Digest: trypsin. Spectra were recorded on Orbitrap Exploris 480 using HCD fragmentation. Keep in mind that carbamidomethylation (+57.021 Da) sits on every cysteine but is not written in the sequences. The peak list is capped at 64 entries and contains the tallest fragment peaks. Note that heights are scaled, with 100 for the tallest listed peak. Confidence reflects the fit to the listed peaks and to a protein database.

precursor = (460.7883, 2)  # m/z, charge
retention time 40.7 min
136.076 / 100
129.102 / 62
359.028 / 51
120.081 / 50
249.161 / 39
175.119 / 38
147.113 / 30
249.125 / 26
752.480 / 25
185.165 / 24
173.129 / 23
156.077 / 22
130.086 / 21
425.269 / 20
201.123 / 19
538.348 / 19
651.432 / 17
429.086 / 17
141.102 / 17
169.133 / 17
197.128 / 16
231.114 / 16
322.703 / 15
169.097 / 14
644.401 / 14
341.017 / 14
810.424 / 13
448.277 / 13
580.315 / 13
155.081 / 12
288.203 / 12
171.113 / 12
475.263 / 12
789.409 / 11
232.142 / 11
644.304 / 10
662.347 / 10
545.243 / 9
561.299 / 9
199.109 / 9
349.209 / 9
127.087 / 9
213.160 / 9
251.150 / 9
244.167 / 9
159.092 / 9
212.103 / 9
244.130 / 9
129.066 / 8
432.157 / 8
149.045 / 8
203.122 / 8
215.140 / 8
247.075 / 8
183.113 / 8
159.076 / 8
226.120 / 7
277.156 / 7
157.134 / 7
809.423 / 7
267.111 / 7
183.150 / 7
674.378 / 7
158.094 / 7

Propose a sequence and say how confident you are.
APTIIHLR
Assignment confidence: confident, 99%

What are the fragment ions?
  141.102 a2
  158.094 y1-NH3
  169.097 b2
  175.119 y1
  288.203 y2
  425.269 y3
  538.348 y4
  651.432 y5
  752.480 y6